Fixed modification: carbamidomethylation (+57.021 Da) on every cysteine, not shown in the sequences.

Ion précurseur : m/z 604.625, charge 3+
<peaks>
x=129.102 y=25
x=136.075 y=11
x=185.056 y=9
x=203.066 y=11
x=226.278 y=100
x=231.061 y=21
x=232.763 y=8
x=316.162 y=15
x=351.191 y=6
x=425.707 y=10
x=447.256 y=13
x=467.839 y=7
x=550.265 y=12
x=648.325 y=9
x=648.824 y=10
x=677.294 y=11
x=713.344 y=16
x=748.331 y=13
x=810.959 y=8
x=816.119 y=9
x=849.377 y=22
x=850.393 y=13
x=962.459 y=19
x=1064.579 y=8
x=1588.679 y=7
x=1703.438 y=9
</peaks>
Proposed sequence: DDASKPVHLTAFM(diox)GYK
Certainty: speculative
Precursor neutral mass: 1810.853 Da
Annotation:
y1-H2O	129.10
y7	849.38
b2	231.06
y8	962.46
b7	713.34
y6	748.33
y9++	550.27
Y immonium	136.08
a2	203.07
y5	677.29
b8++	425.71
y11++ iso1	648.82
y11++	648.33

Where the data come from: The study's record names Synechocystis sp. PCC 6803 and Chlamydomonas reinhardtii. Recorded for this sample: extract: co-immunoprecipitation eluate, in-gel trypsin digest. The sample was digested using trypsin. Ion dissociation was performed by HCD.